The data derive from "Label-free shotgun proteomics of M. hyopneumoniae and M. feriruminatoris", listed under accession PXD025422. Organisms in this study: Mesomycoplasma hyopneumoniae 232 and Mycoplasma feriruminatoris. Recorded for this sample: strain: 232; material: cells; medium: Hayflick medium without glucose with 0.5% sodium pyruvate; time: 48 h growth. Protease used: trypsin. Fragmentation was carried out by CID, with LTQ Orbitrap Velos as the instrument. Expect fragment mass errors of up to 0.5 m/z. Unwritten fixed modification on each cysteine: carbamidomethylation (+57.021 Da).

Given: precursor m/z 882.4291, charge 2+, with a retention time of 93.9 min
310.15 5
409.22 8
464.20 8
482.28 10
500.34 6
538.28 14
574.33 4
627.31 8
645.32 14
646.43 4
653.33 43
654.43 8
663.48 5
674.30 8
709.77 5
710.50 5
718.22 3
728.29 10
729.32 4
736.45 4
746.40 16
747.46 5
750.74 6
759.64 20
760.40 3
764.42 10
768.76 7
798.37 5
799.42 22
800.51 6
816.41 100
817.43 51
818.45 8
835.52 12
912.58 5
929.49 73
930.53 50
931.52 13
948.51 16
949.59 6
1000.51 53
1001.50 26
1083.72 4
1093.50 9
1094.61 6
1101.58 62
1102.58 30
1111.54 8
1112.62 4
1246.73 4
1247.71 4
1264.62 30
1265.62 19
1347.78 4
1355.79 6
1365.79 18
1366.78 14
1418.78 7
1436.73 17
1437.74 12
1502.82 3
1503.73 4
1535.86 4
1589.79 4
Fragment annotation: 409.22 = y3 | 538.28 = y4 | 653.33 = y5 | 816.41 = y6 | 929.49 = y7 | 1000.51 = y8 | 1101.58 = y9 | 1264.62 = y10 | 1365.79 = y11 | 1436.73 = y12 | 1535.86 = y13 | 500.34 = b5 | 663.48 = b6 | 764.42 = b7 | 835.52 = b8 | 948.51 = b9 | 1111.54 = b10 | 1355.79 = b12 | 1502.82 = b13 | 1589.79 = b14 | 798.37 = y6-H2O | 799.42 = y6-NH3 | 912.58 = y7-NH3 | 1246.73 = y10-H2O | 1347.78 = y11-H2O | 1418.78 = y12-H2O | 759.64 = y13-H2O²⁺ | 310.15 = b3-H2O | 482.28 = b5-H2O | 645.32 = b6-H2O | 746.40 = b7-H2O | 736.45 = a7 | 646.43 = b6-H2O iso1 | 654.43 = y5 iso1 | 747.46 = b7-H2O iso1 | 800.51 = y6-NH3 iso1 | 817.43 = y6 iso1 | 930.53 = y7 iso1 | 949.59 = b9 iso1 | 1001.50 = y8 iso1 | 1102.58 = y9 iso1 | 1112.62 = b10 iso1 | 1247.71 = y10-H2O iso1 | 1265.62 = y10 iso1 | 1366.78 = y11 iso1 | 1437.74 = y12 iso1 | 1503.73 = b13 iso1
Candidate: EVVATYTAIYDEFSR
Reliability: high
Alternative assignments: nothing close
Modified residues: none | Elemental formula: C80H118N18O27 | Calculated mass: 1762.8414 Da | Precursor error: +1.3 ppm | Share of listed intensity explained: 89% | From protein: DUF1410 domain-containing protein (mhp447, Q600K8) | Protein positions: 97-111 | Taxon: Mesomycoplasma hyopneumoniae | Observed mass: 1762.844 Da | Stretches of unproven order: E1-V2